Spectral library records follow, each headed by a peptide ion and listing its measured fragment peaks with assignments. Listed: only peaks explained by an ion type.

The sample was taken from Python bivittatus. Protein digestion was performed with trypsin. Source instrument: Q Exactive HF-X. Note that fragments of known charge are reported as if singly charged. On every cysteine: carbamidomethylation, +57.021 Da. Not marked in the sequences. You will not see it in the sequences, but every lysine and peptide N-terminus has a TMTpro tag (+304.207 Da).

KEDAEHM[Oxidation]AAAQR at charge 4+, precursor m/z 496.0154
110.072	90	immonium H
112.087	4	immonium R-NH3
158.093	4	y1-NH3
175.119	19	y1
267.109	3	int EH
286.151	6	y2-NH3
305.214	4	whole tag
369.263	4	b1²⁺
374.215	7	y3
445.252	20	y4
499.265	3	y5-NH3
516.289	46	y5
599.326	52	y6-CH4SO
663.323	9	y6
736.385	24	y7-CH4SO
800.384	6	y7
865.427	3	y8-CH4SO
936.463	3	y9-CH4SO
981.586	30	b3
1052.623	24	b4
1153.671	23	a5
1180.533	3	y11-CH4SO
1181.666	100	b5
1290.731	6	a6
1318.726	30	b6
1465.766	9	b7
1981.043	6	prec
Estimated probability: 99%